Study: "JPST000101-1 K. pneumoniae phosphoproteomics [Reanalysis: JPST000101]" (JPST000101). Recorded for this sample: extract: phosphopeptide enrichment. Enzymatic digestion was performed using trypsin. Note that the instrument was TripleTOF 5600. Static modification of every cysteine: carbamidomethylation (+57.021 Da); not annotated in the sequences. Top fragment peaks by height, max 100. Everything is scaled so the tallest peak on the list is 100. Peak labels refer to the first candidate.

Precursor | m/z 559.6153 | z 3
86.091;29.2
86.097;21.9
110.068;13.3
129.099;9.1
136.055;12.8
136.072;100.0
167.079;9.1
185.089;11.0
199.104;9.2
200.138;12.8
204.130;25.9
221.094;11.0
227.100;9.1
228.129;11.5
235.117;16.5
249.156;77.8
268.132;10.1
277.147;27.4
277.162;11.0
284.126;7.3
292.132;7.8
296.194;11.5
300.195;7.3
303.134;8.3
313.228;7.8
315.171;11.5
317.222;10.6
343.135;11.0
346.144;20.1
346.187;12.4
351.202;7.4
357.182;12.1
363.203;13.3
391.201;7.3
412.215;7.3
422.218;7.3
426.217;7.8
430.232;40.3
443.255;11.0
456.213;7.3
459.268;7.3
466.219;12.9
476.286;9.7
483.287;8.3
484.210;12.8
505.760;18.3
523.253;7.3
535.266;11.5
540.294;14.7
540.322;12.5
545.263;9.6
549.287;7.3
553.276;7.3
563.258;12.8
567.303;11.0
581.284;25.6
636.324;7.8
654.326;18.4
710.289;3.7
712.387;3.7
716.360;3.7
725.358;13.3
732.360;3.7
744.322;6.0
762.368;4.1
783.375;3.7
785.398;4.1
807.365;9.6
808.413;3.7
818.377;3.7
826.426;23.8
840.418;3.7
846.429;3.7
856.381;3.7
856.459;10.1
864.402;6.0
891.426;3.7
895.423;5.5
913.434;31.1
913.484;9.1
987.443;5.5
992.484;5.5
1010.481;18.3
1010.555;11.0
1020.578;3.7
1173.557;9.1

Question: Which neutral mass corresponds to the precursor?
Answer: 1675.824 Da [(m/z − 1.00728) × 3].

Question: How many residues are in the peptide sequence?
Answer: 16 residues.

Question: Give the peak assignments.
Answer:
204.130 y2
430.232 y4
654.326 y6
725.358 y7
913.434 y9
1010.481 y10
1173.557 y11
391.201 b4
315.171 y3-H2O
412.215 y4-H2O
549.287 y5-H2O
895.423 y9-H2O
992.484 y10-H2O
716.360 y13-H2O^2
200.138 a3
363.203 a4
284.126 internal PEG
86.097 imm L/I
110.068 imm H

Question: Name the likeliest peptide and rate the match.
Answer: GGIYLYPSTASHPEGK (confident)

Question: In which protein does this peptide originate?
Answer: Fructose-1,6-bisphosphatase class 1 (fbp, A6THE3), residues 254 to 269.

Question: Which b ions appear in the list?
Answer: b4.